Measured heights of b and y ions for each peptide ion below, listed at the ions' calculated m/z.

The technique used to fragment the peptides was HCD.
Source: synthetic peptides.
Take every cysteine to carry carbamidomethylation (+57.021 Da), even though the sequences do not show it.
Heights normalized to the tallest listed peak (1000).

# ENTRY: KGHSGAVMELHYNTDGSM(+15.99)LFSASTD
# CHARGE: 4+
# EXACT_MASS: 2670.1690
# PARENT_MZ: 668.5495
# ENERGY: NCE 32
      m/z INTENSITY assignment
  134.045      1000        y1
  234.122        37     b5^2+
  235.092       800        y2
  269.640        72     b6^2+
  319.174       151     b7^2+
  322.124       109        y3
  323.183        89        b3
  384.695        54     b8^2+
  410.215        50        b4
  449.216        72     b9^2+
  480.194        48        y5
  509.245        67    b14^3+
  538.273       164        b6
  547.588       164    b15^3+
  574.287       240    b11^2+
  637.342       204        b7
  655.819       131    b12^2+
  712.841       311    b13^2+
  763.364       209    b14^2+
  768.382        79        b8
  820.878       319    b15^2+
  849.389       409    b16^2+
  892.905       375    b17^2+
  897.425        91        b9
  966.422       661    b18^2+
 1010.509       137       b10
 1022.964       351    b19^2+

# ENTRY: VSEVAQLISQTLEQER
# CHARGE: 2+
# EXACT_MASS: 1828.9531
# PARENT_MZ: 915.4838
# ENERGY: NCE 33
      m/z INTENSITY assignment
  175.119       173        y1
  187.108       100        b2
  316.150       377        b3
  415.219       109        b4
  432.220       188        y3
  486.256        63        b5
  561.263       113        y4
  614.314        93        b6
  674.347       144        y5
  727.398       182        b7
  775.394       199        y6
  903.453       181        y7
  990.485       955        y8
 1103.569      1000        y9
 1216.653       540       y10
 1344.712       340       y11
 1415.749       392       y12
 1514.817        84       y13

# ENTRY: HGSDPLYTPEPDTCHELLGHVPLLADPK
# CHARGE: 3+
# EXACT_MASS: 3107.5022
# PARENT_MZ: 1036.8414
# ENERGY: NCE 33
      m/z INTENSITY assignment
  147.113        94        y1
  195.088       253        b2
  244.166      1000        y2
  282.120        78        b3
  359.193        42        y3
  397.147       780        b4
  430.230        59        y4
  494.199        22        b5
  543.314        38        y5
  607.283       130        b6
  753.451       328        y7
  770.347       193        b7
  852.519        66        y8
  854.357        77    b15^2+
  871.394       192        b8
  900.477        25    y16^2+
  918.878       121    b16^2+
  975.420        89    b17^2+
  989.578        48        y9
 1006.517        70    y18^2+
 1031.962        36    b18^2+
 1046.599       110       y10
 1060.473        53    b19^2+
 1097.490        94       b10
 1119.565        64    y20^2+
 1129.003        93    b20^2+
 1159.683        73       y11
 1178.537        48    b21^2+
 1272.767        39       y12
 1309.570        34       b12
 1356.689        35    y24^2+
 1401.810        32       y13
 1433.179        54    b26^2+
 1570.648        26       b14

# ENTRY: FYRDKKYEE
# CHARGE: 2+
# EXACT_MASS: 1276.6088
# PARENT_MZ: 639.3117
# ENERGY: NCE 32
      m/z INTENSITY assignment
  148.060        67        y1
  277.103       106        y2
  311.139        34        b2
  419.732       178     b6^2+
  440.166       124        y3
  467.240        83        b3
  484.246        53     y7^2+
  501.264       534     b7^2+
  565.777      1000     y8^2+
  565.785      1000     b8^2+
  568.261       108        y4
  582.267       312        b4
  696.356       103        y5
  710.362       270        b5
  811.383        29        y6
  838.457       679        b6
  967.484        77        y7
 1001.520       189        b7
 1130.548        47        y8
 1130.563        47        b8

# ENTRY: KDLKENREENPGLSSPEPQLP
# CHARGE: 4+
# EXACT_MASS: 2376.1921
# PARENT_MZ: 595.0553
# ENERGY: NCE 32
      m/z INTENSITY assignment
  116.071      1000        y1
  229.155       167        y2
  244.129        64        b2
  357.213        42        y3
  419.546        15    b10^3+
  451.897        15    b11^3+
  454.266       113        y4
  470.904       149    b12^3+
  485.308        16        b4
  537.609        32    b14^3+
  566.620        36    b15^3+
  571.794        17     b9^2+
  583.309        37        y5
  628.815       269    b10^2+
  641.985        52    b17^3+
  674.336        47    y18^3+
  677.341        39    b11^2+
  680.361        60        y6
  705.852       430    b12^2+
  717.022        30    b19^3+
  762.394       334    b13^2+
  805.910       128    b14^2+
  849.426       250    b15^2+
  897.953        22    b16^2+
  962.474       412    b17^2+
 1075.030        55    b19^2+
 1256.623        19       b10

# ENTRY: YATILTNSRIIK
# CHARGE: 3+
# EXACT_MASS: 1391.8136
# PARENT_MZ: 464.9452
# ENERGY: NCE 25
      m/z INTENSITY assignment
  147.113        50        y1
  187.144       120     y3^2+
  235.108       243        b2
  260.197        17        y2
  308.711         2     y5^2+
  336.155        36        b3
  365.732         6     y6^2+
  373.281         4        y3
  416.256        66     y7^2+
  449.239         4        b4
  472.798       354     y8^2+
  510.777         2     b9^2+
  529.340       212     y9^2+
  567.319         1    b10^2+
  579.864      1000    y10^2+
  615.382       428    y11^2+
  730.457        41        y6
  831.505        90        y7
  944.589        90        y8
 1020.547         1        b9
 1057.673         5        y9
 1133.631         1       b10

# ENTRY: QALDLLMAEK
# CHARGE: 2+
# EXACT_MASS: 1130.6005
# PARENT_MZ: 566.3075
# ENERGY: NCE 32
      m/z INTENSITY assignment
  147.113       381        y1
  200.103       230        b2
  276.155       256        y2
  296.162       236     y5^2+
  313.187        77        b3
  347.193       563        y3
  478.233       625        y4
  591.317       700        y5
  704.401       611        y6
  819.428      1000        y7
  932.512       765        y8
 1003.549       169        y9

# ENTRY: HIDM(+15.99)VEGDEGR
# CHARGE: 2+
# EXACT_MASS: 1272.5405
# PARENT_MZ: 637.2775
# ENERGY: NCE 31
      m/z INTENSITY assignment
  175.119        71        y1
  232.140       206        y2
  251.150      1000        b2
  361.183       465        y3
  366.177       174        b3
  476.210        13        y4
  512.206        10     y9^2+
  513.213        61        b4
  533.231       218        y5
  568.748        10    y10^2+
  612.281        82        b5
  662.274       247        y6
  741.324        61        b6
  761.342       162        y7
  908.378       158        y8
  913.372       123        b8
 1023.405       908        y9
 1042.415        41        b9
 1136.489       282       y10

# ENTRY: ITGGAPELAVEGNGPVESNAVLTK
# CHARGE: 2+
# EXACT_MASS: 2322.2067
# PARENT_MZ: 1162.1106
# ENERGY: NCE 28
      m/z INTENSITY assignment
  147.113       102        y1
  215.139        78        b2
  248.160       328        y2
  329.182        41        b4
  361.245       681        y3
  400.219       368        b5
  460.313       201        y4
  497.272        66        b6
  531.350       113        y5
  626.314       388        b7
  645.393       125        y6
  732.425       347        y7
  739.398       350        b8
  810.436       444        b9
  849.457        46    y17^2+
  861.468       268        y8
  909.504       326       b10
  960.536        24        y9
  962.505      1000    y19^2+
  998.023        65    y20^2+
 1038.547       232       b11
 1055.045        54    y22^2+
 1057.589       293       y10
 1095.568        32       b12
 1105.569        24    y23^2+
 1114.610       535       y11
 1209.611       104       b13
 1228.653       178       y12
 1266.632        65       b14
 1285.675       877       y13
 1414.717       859       y14
 1462.754        32       b16
 1513.786       509       y15
 1584.823       430       y16
 1591.796        25       b17
 1697.907       115       y17
 1924.002       171       y19

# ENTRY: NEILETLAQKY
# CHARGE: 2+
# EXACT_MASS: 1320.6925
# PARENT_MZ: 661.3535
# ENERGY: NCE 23
      m/z INTENSITY assignment
  182.081        99        y1
  244.093       837        b2
  310.176       289        y2
  357.177       806        b3
  438.235       101        y3
  470.261       212        b4
  483.269        13     y8^2+
  509.272       250        y4
  539.811        67     y9^2+
  570.817       119    b10^2+
  599.304       144        b5
  604.332        17    y10^2+
  622.356       122        y5
  700.351        83        b6
  723.404       267        y6
  813.435        77        b7
  852.446       516        y7
  884.472       106        b8
  965.530      1000        y8
 1012.531       161        b9
 1078.614       609        y9
 1140.626        41       b10
 1207.657         6       y10

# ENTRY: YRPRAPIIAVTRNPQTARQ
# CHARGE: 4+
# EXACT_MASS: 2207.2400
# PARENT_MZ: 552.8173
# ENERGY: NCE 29
      m/z INTENSITY assignment
  147.076      1000        y1
  287.166       138     b4^2+
  320.172        93        b2
  322.685        87     b5^2+
  323.199       121     b8^3+
  350.690       102     y6^2+
  427.753        45     b7^2+
  465.617       151    b12^3+
  475.262        78        y4
  484.295        57     b8^2+
  503.632       317    b13^3+
  536.286       142     y9^2+
  569.348       131    b10^2+
  578.669        66    b15^3+
  585.821       185    y10^2+
  621.339       539    y11^2+
  630.366       707    y17^3+
  636.031        98    b17^3+
  677.881       409    y12^2+
  700.374       182        y6
  782.950       144    y14^2+

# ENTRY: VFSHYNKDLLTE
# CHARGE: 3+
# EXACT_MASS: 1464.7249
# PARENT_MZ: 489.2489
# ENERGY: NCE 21
      m/z INTENSITY assignment
  148.060       387        y1
  247.144       111        b2
  249.108       333        y2
  317.653         7     b5^2+
  334.176         9        b3
  362.192        19        y3
  374.674         7     b6^2+
  438.722         6     b7^2+
  471.235        38        b4
  475.276        12        y4
  496.235        38     b8^2+
  498.256        12     y8^2+
  552.777        85     b9^2+
  566.785        78     y9^2+
  609.319       277    b10^2+
  610.301       881    y10^2+
  634.298        13        b5
  659.843       273    b11^2+
  683.836      1000    y11^2+
  718.398        12        y6
  748.341        20        b6
  832.441        21        y7
  876.436        11        b7
  991.463        18        b8
  995.504        34        y8
 1104.547        17        b9

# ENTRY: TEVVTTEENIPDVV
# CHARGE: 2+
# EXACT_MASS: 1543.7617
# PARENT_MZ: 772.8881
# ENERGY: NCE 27
      m/z INTENSITY assignment
  217.155       196        y2
  231.098       160        b2
  330.166       180        b3
  429.234      1000        y4
  542.318       175        y5
  656.361       131        y6
 1003.458       228        b9
 1116.542       528       y10